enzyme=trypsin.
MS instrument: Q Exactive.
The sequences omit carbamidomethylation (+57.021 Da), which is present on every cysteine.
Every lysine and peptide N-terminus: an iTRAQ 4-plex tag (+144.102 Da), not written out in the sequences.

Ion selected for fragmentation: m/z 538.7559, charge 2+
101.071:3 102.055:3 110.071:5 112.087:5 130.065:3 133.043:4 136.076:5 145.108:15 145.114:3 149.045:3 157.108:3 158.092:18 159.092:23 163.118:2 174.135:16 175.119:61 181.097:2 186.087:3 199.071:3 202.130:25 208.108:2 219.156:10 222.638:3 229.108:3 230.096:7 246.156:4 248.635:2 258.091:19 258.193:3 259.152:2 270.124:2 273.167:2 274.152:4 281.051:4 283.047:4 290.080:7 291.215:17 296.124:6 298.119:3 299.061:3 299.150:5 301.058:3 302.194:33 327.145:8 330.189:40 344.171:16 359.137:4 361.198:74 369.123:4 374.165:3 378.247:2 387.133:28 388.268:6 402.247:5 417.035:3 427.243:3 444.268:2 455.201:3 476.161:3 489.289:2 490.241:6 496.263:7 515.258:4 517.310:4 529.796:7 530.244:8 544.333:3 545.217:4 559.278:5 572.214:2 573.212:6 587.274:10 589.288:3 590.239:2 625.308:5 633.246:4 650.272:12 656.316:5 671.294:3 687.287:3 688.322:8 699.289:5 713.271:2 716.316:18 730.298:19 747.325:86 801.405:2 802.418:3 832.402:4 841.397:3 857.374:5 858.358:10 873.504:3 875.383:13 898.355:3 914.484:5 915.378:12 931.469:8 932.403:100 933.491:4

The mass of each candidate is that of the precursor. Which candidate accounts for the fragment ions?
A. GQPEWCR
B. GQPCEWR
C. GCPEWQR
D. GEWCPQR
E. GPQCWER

Pick B, GQPCEWR. Per candidate, the matched b and y ions number 8 for A, 12 for B, 3 for C, 3 for D and 7 for E.

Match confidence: near certain
Matched peaks:
175.119 y1
361.198 y2
490.241 y3
650.272 y4
747.325 y5
374.165 y5²⁺
875.383 y6
202.130 b1
330.189 b2
427.243 b3
587.274 b4
716.316 b5
157.108 y1-H2O
158.092 y1-NH3
344.171 y2-NH3
633.246 y4-NH3
730.298 y5-NH3
857.374 y6-H2O
858.358 y6-NH3
699.289 b5-NH3
174.135 a1
302.194 a2
559.278 a4
688.322 a5
530.244 precursor-NH3²⁺
230.096 PC-CO internal
258.091 PC internal
290.080 CE internal
369.123 PCE-H2O internal
387.133 PCE internal
476.161 CEW internal
573.212 PCEW internal
101.071 Imm-Q
102.055 Imm-E
112.087 Imm-R-NH3
133.043 Imm-C(cam)
159.092 Imm-W
145.108 tag ion